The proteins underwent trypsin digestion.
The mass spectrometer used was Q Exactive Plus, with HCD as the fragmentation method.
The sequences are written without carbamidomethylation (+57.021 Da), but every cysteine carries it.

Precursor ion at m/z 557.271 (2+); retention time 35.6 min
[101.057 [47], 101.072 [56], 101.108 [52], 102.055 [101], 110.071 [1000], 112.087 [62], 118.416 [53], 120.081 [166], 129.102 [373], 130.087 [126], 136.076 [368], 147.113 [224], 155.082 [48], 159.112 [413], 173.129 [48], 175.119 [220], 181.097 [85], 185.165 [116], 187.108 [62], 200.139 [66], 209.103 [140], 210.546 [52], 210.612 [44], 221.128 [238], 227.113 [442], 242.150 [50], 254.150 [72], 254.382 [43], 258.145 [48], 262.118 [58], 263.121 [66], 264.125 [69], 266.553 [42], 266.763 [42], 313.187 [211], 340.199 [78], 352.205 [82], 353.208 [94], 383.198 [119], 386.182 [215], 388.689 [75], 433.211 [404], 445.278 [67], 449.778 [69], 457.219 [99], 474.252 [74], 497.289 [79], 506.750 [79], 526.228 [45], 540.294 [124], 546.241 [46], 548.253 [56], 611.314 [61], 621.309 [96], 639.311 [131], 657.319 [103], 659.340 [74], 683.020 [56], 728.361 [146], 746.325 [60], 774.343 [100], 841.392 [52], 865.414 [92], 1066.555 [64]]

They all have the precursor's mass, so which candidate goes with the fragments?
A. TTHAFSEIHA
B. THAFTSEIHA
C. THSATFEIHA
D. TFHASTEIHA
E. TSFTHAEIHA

Option: D; peptide: TFHASTEIHA.

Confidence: high
Peaks accounted for: {"102.06": "imm(E)", "110.07": "imm(H)", "120.08": "imm(F)", "209.10": "y_2-H2O", "221.13": "a_2", "227.11": "y_2", "340.20": "y_3", "386.18": "b_3", "433.21": "y_8++", "457.22": "b_4", "506.75": "y_9++", "639.31": "y_6-H2O", "657.32": "y_6", "728.36": "y_7", "774.34": "b_7", "865.41": "y_8"}